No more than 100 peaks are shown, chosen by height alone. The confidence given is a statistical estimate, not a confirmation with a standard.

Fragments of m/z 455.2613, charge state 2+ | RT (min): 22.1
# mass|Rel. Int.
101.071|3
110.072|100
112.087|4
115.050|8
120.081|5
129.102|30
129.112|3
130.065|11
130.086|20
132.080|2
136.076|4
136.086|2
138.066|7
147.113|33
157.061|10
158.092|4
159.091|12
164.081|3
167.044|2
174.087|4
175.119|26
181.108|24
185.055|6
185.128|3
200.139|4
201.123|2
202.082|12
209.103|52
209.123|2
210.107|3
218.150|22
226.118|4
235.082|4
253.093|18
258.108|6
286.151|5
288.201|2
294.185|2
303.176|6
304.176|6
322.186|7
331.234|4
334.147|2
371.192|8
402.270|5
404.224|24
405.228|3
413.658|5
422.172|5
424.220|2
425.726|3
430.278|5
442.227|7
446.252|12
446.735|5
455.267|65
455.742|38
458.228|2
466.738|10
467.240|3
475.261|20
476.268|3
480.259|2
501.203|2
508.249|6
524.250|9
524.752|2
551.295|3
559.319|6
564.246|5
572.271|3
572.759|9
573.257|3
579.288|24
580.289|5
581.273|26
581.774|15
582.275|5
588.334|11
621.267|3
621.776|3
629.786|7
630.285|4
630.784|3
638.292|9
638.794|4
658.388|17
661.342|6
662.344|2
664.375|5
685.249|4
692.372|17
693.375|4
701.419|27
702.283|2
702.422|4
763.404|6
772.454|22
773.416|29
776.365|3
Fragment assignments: 147.113 -> y1, 218.150 -> y2, 331.234 -> y3, 402.270 -> y4, 588.334 -> y6, 701.419 -> y7, 772.454 -> y8, 209.103 -> b2, 322.186 -> b3, 508.249 -> b5, 579.288 -> b6, 692.372 -> b7, 763.404 -> b8, 129.102 -> y1-H2O, 130.086 -> y1-NH3, 200.139 -> y2-H2O, 201.123 -> y2-NH3, 304.176 -> b3-H2O, 181.108 -> a2, 480.259 -> a5, 551.295 -> a6, 664.375 -> a7, 446.252 -> p-H2O^2, 185.128 -> internal-AI, 258.108 -> internal-GEA, 371.192 -> internal-AIGE, 110.072 -> imm(H), 210.107 -> b2 13C, 580.289 -> b6 13C, 693.375 -> b7 13C, 702.422 -> y7 13C
Top hit: HAIGEALAK, 0.99
Modifications: none; Precursor error: +0.1 ppm; Matched intensity: 46%
Probable second peptide in the scan: HDVEAALR/2 at m/z 455.74, with 175.119 -> y1, 253.093 -> b2, 288.201 -> y2, 430.278 -> y4, 559.319 -> y5, 658.388 -> y6, 773.416 -> y7

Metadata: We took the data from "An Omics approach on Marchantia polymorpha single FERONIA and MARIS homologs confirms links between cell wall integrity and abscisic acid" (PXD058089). The origin of the sample is Marchantia polymorpha. Recorded for this sample: run type: fraction series; material: thallus with rhizoids; pooled conditions: Tak-1, Tak-2, Mpfer-1, Mpmri-1; extract: strong cation exchange fractionation; fraction: SCX fraction 8. The proteins were cleaved with trypsin. Fragmentation: HCD; instrument: Q Exactive Plus.